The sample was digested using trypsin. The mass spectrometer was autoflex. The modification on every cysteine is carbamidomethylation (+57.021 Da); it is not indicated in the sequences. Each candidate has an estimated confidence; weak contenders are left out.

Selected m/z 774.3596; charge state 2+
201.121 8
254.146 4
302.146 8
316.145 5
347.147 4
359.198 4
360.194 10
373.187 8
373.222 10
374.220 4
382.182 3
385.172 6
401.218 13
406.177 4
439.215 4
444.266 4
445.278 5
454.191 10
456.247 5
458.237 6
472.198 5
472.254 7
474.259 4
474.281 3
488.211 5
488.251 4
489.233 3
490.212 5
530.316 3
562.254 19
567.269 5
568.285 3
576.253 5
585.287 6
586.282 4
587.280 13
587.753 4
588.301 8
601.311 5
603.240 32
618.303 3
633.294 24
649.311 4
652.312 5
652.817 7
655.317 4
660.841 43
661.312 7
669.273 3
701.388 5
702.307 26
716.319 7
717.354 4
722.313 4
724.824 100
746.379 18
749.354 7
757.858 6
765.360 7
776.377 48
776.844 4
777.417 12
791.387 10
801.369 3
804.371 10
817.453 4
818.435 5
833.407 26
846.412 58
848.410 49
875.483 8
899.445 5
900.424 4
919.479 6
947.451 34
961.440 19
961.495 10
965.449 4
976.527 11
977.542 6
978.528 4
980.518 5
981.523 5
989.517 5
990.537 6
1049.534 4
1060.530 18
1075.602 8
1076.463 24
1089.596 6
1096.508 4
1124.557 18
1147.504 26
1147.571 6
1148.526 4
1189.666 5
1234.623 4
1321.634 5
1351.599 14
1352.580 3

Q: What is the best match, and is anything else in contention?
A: VPGFADDPTELACR [near certain, 99%]

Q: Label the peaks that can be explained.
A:
749.354: y6
846.412: y7
961.440: y8
1076.463: y9
1147.504: y10
1351.599: y12
724.824: y13(2+)
254.146: b3
401.218: b4
472.254: b5
587.280: b6
702.307: b7
716.319: y13-NH3(2+)
373.222: a4
765.360: prec-H2O(2+)
373.187: PGFA internal
488.211: PGFAD internal
603.240: PGFADD internal

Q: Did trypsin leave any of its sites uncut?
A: No missed sites.

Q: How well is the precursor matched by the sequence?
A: From the calculated m/z, 774.3616, an error of -2.5 ppm follows.

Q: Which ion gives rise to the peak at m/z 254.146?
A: The ion b3 accounts for m/z 254.146: the first 3 residues (VPG), charge 1+.